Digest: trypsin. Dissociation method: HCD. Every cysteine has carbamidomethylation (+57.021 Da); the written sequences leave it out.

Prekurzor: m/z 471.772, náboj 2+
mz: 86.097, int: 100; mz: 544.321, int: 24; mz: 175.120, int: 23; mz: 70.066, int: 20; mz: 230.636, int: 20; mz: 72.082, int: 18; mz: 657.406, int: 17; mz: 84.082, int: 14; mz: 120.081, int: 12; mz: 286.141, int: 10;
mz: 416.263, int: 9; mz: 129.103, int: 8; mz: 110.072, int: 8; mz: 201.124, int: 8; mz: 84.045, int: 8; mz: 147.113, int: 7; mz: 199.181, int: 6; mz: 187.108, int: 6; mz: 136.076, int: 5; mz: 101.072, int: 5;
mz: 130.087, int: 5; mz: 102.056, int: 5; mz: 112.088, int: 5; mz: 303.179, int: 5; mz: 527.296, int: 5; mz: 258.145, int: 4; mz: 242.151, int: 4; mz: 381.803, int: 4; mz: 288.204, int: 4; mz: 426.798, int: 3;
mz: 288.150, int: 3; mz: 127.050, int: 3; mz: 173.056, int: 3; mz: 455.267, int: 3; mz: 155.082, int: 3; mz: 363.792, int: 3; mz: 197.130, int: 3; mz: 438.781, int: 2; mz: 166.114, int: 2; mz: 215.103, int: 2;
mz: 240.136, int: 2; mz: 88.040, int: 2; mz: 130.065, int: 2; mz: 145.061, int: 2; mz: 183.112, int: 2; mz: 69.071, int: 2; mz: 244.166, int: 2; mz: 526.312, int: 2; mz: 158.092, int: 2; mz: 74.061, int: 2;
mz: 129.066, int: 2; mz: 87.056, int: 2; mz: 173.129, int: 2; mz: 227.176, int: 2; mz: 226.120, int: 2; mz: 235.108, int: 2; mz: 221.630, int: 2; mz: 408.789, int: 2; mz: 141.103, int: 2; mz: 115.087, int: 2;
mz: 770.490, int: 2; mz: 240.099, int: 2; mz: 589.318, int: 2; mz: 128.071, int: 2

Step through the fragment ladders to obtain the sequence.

The precursor appears at m/z 471.772 with charge 2+; its neutral mass is 941.529 Da.

y fragments, read from the C-terminus, starting with one water and one proton (19.018):
y1 175.120: +156.102 = R
y2 303.179: +128.059 = Q
y3 416.263: +113.084 = L/I
y4 544.321: +128.058 = Q
y5 657.406: +113.085 = L/I
y6 770.490: +113.084 = L/I
Taking the last y ion from MH+ leaves 172.05 = possibly D + G (order not shown)

The b series is read from the N-terminus and starts from a proton (1.007):
b2 173.056: +172.049 = possibly D + G (order not shown)
b3 286.141: +113.085 = L/I

The steps fix [gap 172.049]LLQLQR, where a mass stands for residues that they leave open. L is written for L/I.

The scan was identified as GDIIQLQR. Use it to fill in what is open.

172.049 = GD (calculated 172.048)
Whole peptide: calculated 941.529 Da, measured 941.529.

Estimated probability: 0.99
Annotated peaks: Imm-Q-NH3 = 84.045, Imm-L/I = 86.097, Imm-D = 88.040, Imm-Q = 101.072, Imm-R-NH3 = 112.088, a2 = 145.061, y1-NH3 = 158.092, b2 = 173.056, y1 = 175.120, internal-II-CO = 199.181, internal-II = 227.176, internal-IQ = 242.151, a3 = 258.145, b3 = 286.141, y2 = 303.179, y3 = 416.263, y4-H2O = 526.312, y4-NH3 = 527.296, y4 = 544.321, y5 = 657.406, y6 = 770.490